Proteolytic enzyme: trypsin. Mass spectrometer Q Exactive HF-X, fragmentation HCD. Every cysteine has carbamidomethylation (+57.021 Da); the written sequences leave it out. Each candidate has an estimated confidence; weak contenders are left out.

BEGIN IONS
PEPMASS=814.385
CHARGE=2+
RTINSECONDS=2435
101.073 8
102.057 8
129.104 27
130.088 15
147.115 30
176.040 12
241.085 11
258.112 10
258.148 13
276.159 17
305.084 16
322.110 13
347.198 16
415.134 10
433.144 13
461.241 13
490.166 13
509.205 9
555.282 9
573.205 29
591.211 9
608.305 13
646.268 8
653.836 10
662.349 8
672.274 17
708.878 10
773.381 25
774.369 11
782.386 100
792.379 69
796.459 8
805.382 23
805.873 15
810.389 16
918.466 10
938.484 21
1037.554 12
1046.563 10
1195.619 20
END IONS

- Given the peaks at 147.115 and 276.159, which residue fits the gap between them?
  The spacing comes out at 129.044. That corresponds to glutamate (E), residue mass 129.043.

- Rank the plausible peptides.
  (+27.99)-M(+15.99)EQGTVKWFNSEK (prob. 0.90)

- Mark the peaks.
  imm(Q) (101.073) | imm(E) (102.057) | y1-H2O (129.104) | y1-NH3 (130.088) | y1 (147.115) | b1 (176.040) | b2-CH4SO (241.085) | int(EQ) (258.112) | y2-H2O (258.148) | y2 (276.159) | b2 (305.084) | b3-H2O (415.134) | b3 (433.144) | b4 (490.166) | b5-H2O (573.205) | b5 (591.211) | y11-NH3++ (653.836) | y11++ (662.349) | b6-H2O (672.274) | precursor-CH4SO++ (782.386) | y6-H2O (792.379) | precursor-H2O++ (805.382) | precursor-NH3++ (805.873) | y6 (810.389) | y7 (938.484) | y8 (1037.554) | y10 (1195.619)

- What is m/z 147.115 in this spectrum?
  m/z 147.115 = y1; the last residue (K), charge 1+.

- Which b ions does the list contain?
  b1, b2, b3, b4 and b5.

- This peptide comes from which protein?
  Cold-shock protein (RAK27_16310, A0AAW9K9G6, Carnobacterium maltaromaticum), residues 1 to 13.

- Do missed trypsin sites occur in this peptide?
  Yes; the enzyme missed 1, after K7.